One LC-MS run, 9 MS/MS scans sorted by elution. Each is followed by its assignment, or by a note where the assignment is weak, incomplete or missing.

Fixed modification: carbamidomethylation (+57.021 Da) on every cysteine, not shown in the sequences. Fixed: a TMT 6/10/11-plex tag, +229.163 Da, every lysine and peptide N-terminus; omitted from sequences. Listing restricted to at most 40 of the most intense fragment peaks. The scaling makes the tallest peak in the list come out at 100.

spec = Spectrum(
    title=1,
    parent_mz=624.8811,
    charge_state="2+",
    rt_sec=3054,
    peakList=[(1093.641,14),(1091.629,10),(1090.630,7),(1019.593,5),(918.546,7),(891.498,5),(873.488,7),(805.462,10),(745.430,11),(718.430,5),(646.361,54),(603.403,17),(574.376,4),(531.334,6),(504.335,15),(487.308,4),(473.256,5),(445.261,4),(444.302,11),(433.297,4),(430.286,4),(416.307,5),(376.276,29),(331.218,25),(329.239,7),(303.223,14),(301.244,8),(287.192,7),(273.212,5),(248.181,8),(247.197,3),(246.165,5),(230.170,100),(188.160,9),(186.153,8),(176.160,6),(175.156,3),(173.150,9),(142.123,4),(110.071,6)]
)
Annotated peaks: y1 +K at 376.28, y2 +Q at 504.34, y3 +V at 603.40, y4 +D at 718.43, y5 +S at 805.46, y6 +L at 918.55, b1 +T at 331.22, b2 +L at 444.30, b3 +S at 531.33, b4 +D at 646.36, b5 +V at 745.43, b6 +Q at 873.49, y2-NH3 at 487.31, a1 at 303.22, a2 at 416.31, whole tag at 230.17
Best match: TLSDVQK
Certainty: 99%

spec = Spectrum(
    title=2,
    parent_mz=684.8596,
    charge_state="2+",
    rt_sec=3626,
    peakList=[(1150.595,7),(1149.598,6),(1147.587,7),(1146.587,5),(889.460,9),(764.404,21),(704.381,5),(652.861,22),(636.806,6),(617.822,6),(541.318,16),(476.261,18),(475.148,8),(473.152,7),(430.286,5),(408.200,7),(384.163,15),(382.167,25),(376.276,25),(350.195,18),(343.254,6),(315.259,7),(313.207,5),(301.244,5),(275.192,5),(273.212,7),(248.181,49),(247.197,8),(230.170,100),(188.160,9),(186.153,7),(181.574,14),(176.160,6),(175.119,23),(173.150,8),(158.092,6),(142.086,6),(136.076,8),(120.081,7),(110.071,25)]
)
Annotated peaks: y1 +R at 175.12, y6 at 764.40, y1-NH3 at 158.09, b3-CH4SO at 541.32, b4-CH4SO at 704.38, b6-CH4SO at 889.46, prec-CH4SO++ at 652.86, Y immonium at 136.08, whole tag at 230.17
Best match: M[Oxidation]LDYQGLQR
Certainty: 90%

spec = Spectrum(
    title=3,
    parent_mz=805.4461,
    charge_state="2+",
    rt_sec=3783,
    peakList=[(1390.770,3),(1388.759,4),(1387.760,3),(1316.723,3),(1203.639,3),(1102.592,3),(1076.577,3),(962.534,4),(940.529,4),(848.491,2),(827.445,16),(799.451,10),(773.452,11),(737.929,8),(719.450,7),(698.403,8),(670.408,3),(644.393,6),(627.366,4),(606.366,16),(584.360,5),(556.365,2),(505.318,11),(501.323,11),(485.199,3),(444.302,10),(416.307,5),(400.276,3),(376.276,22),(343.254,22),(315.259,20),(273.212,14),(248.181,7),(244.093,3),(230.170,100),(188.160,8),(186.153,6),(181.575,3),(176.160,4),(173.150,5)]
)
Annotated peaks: y1 +K at 376.28, y2 +E at 505.32, y3 +T at 606.37, y4 +I at 719.45, y5 +E at 848.49, y6 +N at 962.53, b1 +L at 343.25, b2 +T at 444.30, b3 +G at 501.32, y8-CH4SO at 1102.59, y9-CH4SO at 1203.64, b4-CH4SO at 584.36, b5-CH4SO at 698.40, b6-CH4SO at 827.45, b7-CH4SO at 940.53, a1 at 315.26, a2 at 416.31, prec-CH4SO++ at 773.45, whole tag at 230.17
Best match: LTGM[Oxidation]NEITEK
Certainty: 99%

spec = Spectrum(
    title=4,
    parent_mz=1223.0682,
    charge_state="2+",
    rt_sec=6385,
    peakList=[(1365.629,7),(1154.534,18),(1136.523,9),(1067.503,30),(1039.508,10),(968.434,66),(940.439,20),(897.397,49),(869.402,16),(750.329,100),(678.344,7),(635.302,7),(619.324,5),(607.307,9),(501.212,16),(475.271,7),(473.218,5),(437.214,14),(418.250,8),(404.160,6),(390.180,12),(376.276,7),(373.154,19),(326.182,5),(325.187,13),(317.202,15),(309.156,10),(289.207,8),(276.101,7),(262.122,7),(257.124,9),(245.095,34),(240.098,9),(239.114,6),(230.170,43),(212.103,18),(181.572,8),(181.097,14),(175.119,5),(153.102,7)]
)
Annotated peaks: b1 +S at 317.20, b2 +T at 418.25, b3 +G at 475.27, b4 +C at 635.30, b5 +D at 750.33, b6 +F at 897.40, b7 +A at 968.43, b8 +V at 1067.50, b9 +S at 1154.53, b11 +PN at 1365.63, b9-H2O at 1136.52, a1 at 289.21, a4 at 607.31, a6 at 869.40, a7 at 940.44, a8 at 1039.51, int(PN) at 212.10, int(M[Oxidation]P) at 245.10, int(QQ) at 257.12, int(M[Oxidation]Q) at 276.10, int(PNL) at 325.19, int(PM[Oxidation]Q) at 373.15, int(M[Oxidation]QQ) at 404.16, int(PM[Oxidation]QQ) at 501.21, whole tag at 230.17
Best match: STGCDFAVSPNLM[Oxidation]PM[Oxidation]QQIST
Certainty: 99%

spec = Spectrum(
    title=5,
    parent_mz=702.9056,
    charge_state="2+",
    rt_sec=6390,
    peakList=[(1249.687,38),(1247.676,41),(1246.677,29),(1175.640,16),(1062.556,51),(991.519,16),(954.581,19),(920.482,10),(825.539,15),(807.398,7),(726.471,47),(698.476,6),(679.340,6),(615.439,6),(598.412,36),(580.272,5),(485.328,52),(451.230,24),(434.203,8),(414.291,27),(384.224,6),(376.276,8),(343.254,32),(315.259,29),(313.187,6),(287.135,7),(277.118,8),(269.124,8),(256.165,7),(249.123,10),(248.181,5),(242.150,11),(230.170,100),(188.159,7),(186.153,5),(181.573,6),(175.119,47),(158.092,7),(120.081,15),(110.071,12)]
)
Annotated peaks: y1 +R at 175.12, y3 +FE at 451.23, y4 +E at 580.27, y5 +V at 679.34, y6 +Q at 807.40, y7 +L at 920.48, y8 +A at 991.52, y9 +A at 1062.56, b1 +I at 343.25, b2 +A at 414.29, b3 +A at 485.33, b4 +L at 598.41, b5 +Q at 726.47, b6 +V at 825.54, b7 +E at 954.58, y1-NH3 at 158.09, y2-NH3 at 287.14, y3-NH3 at 434.20, a1 at 315.26, a5 at 698.48, int(LQ) at 242.15, int(EF-CO) at 249.12, int(AAL) at 256.17, int(EF) at 277.12, int(ALQ) at 313.19, int(AALQ) at 384.22, F immonium at 120.08, whole tag at 230.17
Best match: IAALQVEFER
Certainty: 99%

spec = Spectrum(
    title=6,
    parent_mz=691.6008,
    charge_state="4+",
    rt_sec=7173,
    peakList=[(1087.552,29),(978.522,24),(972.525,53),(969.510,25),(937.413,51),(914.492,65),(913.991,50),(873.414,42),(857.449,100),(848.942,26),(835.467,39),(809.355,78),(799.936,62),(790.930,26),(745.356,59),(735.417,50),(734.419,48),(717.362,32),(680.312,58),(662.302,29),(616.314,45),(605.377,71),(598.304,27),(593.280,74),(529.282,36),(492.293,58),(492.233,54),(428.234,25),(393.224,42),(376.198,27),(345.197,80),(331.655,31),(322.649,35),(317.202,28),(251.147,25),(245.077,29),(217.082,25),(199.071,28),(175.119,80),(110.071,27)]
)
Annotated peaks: y1 +R at 175.12, y3 +FA at 393.22, y4 +V at 492.29, y5 +I at 605.38, y6 +E at 734.42, y7 +T at 835.47, y8 +H at 972.53, y9 +D at 1087.55, y12++ +ILR at 735.42, y13++ +E at 799.94, y14++ +D at 857.45, y15++ +L at 913.99, b1 +D at 345.20, b2 +M[Oxidation] at 492.23, b3 +T at 593.28, b4 +S at 680.31, b5 +E at 809.36, b6 +Q at 937.41, y3-NH3 at 376.20, y13-H2O++ at 790.93, y14-NH3++ at 848.94, y16-NH3++ at 969.51, b2-CH4SO at 428.23, b3-CH4SO at 529.28, b4-CH4SO at 616.31, b4-H2O at 662.30, b5-CH4SO at 745.36, b6-CH4SO at 873.41, a1 at 317.20, int(SE-H2O) at 199.07, int(SE) at 217.08, int(DE) at 245.08, H immonium at 110.07, y15++ iso1 at 914.49
Best match: DM[Oxidation]TSEQLDEILRDHTEIVFAR
Certainty: 99%

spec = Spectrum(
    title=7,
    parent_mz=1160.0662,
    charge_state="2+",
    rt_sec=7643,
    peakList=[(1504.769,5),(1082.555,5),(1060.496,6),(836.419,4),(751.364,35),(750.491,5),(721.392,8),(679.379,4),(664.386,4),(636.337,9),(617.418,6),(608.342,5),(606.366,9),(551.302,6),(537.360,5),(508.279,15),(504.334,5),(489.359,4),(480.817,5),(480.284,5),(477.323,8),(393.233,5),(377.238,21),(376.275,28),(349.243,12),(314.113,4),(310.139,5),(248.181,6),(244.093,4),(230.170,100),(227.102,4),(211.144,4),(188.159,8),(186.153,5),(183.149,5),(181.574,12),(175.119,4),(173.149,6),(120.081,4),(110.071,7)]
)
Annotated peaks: y1 +K at 376.28, y2 +T at 477.32, y3 +E at 606.37, y4 +D at 721.39, y5 +D at 836.42, y7 +FV at 1082.56, b1 +F at 377.24, b2 +M at 508.28, b3 +Q at 636.34, b4 +D at 751.36, y11-CH4SO at 1504.77, b7-CH4SO at 1060.50, a1 at 349.24, a2 at 480.28, a3 at 608.34, int(QD) at 244.09, F immonium at 120.08, whole tag at 230.17
Best match: FMQDPM[Oxidation]EIFVDDETK
Certainty: 99%

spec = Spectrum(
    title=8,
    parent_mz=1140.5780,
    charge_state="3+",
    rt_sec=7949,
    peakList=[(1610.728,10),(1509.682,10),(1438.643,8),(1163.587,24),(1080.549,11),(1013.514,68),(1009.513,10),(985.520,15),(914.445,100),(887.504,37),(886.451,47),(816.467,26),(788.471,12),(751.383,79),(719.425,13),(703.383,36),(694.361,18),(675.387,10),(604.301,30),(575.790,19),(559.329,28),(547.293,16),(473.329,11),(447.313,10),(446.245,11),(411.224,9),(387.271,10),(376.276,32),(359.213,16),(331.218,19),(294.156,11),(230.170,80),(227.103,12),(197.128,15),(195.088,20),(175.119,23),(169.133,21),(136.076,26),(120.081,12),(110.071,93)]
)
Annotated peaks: y1 +K at 376.28, y2 +A at 447.31, y5 +NSA at 719.43, b1 +T at 331.22, b3 +LD at 559.33, b5 +GS at 703.38, b6 +L at 816.47, b7 +A at 887.50, a5 at 675.39, a6 at 788.47, int(PVVD) at 411.22, H immonium at 110.07, F immonium at 120.08, whole tag at 230.17
Best match: TLDGSLAPVVDFSHPPEFSSCLDNSAAK
Certainty: 90%
Likely co-fragmented peptide: ESTFGYVHGVSGPVVTACDM[Oxidation]AGAAMYELVR (3+, m/z 1140.55): y1 at 175.12, y3 at 387.27, b2 at 446.25, b3 at 547.29, b4 at 694.36, b5 at 751.38, b6 at 914.45, y9 at 1009.51, b7 at 1013.51, y10 at 1080.55

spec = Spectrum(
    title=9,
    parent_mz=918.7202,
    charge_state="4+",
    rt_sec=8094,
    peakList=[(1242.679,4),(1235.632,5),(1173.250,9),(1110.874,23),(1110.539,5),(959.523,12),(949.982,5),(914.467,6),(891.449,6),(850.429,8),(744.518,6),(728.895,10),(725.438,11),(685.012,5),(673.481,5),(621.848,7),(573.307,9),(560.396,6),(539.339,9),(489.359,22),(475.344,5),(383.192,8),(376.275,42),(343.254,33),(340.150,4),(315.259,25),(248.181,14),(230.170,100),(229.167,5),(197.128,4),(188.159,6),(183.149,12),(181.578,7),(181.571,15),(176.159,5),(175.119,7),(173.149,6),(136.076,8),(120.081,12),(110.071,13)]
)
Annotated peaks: y1 +K at 376.28, y2 +L at 489.36, y6 at 959.52, y27+++ at 1110.54, b1 +L at 343.25, b5 at 725.44, a1 at 315.26, prec-NH3++++ at 914.47, int(PIGD) at 383.19, F immonium at 120.08, Y immonium at 136.08, whole tag at 230.17
Best match: LPIGDVATQYFADRDMFCAGRVPEEDLK
Certainty: 60%

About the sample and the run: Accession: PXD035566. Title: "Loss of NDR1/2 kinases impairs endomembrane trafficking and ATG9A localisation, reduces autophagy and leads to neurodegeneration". The biological source of the sample is Mus musculus. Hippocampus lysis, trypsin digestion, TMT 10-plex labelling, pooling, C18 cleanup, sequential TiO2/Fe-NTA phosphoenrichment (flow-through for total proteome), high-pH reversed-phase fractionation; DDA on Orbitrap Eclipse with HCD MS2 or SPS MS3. The sample: strain: C57BL/6J background; material: hippocampus; time: postnatal day 20; extract: total proteome (phospho-enrichment flow-through), high-pH reversed-phase fraction; tmt mix: 5 control and 5 Ndr1/2 double knockout hippocampi; fraction: high-pH fraction 4. Proteins were proteolysed with trypsin. The measurements used Orbitrap Eclipse as the mass spectrometer and HCD for fragmentation.